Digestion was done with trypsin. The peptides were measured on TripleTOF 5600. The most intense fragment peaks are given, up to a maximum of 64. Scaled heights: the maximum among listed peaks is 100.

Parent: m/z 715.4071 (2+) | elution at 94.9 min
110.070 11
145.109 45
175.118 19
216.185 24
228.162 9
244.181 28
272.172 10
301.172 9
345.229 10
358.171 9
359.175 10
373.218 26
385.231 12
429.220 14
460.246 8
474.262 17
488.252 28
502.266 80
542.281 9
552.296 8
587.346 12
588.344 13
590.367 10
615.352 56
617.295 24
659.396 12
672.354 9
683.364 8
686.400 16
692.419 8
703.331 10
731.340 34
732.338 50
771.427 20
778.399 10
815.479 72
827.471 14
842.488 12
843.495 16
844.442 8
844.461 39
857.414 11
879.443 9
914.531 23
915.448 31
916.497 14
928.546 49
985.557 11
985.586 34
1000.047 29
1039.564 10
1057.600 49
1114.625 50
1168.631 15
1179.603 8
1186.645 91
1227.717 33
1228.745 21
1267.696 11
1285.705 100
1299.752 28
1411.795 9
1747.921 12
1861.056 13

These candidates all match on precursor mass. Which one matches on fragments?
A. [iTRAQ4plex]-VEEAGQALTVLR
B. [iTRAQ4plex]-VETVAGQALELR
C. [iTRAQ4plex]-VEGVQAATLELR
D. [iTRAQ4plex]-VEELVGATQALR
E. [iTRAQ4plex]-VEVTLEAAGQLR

D, that is, [iTRAQ4plex]-VEELVGATQALR. b and y ions matched to peaks: 7 for A, 6 for B, 5 for C, 13 for D and 7 for E.

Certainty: near certain, 99%
Fragment matches:
145.109  cleaved tag
175.118  y1
216.185  a1
244.181  b1
345.229  a2
358.171  internal GATQ
373.218  b2
474.262  a3
502.266  b3
588.344  y5
615.352  b4
659.396  y6
771.427  b6
815.479  y8
842.488  b7
928.546  y9
1057.600  y10
1168.631  y11-H2O
1186.645  y11